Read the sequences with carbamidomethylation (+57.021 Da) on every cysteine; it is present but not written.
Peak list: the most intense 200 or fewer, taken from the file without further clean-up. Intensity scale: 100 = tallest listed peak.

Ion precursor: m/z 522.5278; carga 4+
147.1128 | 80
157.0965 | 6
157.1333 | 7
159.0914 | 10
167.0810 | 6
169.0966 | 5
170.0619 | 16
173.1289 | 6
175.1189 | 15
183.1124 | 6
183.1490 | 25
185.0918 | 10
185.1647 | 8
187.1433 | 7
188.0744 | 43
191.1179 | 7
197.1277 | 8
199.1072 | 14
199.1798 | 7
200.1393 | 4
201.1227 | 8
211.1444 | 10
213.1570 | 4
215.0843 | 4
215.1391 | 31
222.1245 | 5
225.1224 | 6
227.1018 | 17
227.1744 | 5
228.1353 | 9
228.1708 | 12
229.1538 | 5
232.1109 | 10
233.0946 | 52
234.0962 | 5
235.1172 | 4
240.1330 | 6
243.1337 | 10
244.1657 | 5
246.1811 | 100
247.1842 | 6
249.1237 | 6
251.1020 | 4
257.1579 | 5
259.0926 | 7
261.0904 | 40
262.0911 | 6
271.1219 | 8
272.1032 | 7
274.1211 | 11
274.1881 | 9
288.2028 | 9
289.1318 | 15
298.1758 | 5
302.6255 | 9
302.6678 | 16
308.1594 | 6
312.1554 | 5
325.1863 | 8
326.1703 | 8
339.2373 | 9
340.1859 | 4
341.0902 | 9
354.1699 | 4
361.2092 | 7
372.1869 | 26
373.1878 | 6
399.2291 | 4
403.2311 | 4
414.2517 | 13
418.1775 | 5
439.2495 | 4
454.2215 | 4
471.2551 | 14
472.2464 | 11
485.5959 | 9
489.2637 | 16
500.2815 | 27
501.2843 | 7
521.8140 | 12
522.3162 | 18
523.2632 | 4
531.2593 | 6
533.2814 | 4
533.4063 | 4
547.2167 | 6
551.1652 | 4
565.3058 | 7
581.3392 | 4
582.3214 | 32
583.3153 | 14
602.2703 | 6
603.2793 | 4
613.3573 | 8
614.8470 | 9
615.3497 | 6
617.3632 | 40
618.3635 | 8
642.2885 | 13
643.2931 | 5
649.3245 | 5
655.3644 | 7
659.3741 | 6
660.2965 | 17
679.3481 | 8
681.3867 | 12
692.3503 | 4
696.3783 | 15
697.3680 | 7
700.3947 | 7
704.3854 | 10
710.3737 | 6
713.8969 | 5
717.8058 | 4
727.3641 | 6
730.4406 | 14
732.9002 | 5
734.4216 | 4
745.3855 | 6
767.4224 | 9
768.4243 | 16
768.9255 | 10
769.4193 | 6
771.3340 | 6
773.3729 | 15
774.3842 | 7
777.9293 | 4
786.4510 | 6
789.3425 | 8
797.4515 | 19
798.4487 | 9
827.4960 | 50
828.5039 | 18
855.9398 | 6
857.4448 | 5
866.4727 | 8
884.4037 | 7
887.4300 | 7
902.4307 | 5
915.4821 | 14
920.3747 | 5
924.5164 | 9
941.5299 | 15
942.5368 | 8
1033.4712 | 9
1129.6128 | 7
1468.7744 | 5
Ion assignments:
y1: 147.1128
y2-H2O: 228.1708
y2-NH3: 229.1538
a2: 233.0946
a2 isotope: 234.0962
y2: 246.1811
y2 isotope: 247.1842
b2: 261.0904
b2 isotope: 262.0911
LNP internal: 325.1863
PIK internal: 339.2373
y3: 361.2092
KQD internal: 372.1869
KQD internal isotope: 373.1878
y7²⁺: 414.2517
CKE internal: 418.1775
y4-H2O: 471.2551
y4-NH3: 472.2464
y4: 489.2637
EICK internal: 531.2593
CKEE internal: 547.2167
PIKQD internal: 582.3214
y5: 617.3632
y5 isotope: 618.3635
y12-H2O²⁺: 704.3854
b12-NH3²⁺: 727.3641
y6: 730.4406
y7: 827.4960
y7 isotope: 828.5039
b7: 920.3747
y8-NH3: 924.5164
y8: 941.5299
y8 isotope: 942.5368
b8: 1033.4712
Peptide matches: {"MEICKEELLNPIKQDVK": 0.99}
Chemical formula: C90H155N23O29S2; Monoisotopic mass: 2086.0802 Da; Precursor mass error: +0.9 ppm; Matched intensity: 40%; Protein's organism: Echinococcus multilocularis; Measured neutral mass: 2086.082 Da; Residues whose order the peaks leave open: M1-E2, I3-E7

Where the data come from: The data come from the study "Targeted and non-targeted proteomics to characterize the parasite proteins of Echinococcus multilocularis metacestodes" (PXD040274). The material is from Echinococcus multilocularis. The study characterises the proteome of in vitro grown Echinococcus multilocularis metacestodes, comparing vesicle tissue, vesicle fluid and conditioned culture medium, plus vesicle fluid from infected mice, and uses targeted proteomics to follow uptake of HA-tagged antigen B subunits. Experimental condition: material: metacestode vesicle tissue; method: nanoLC C18, Q Exactive, data-dependent label-free. The peptides come from proteins digested with trypsin. The experiment used HCD for fragmentation.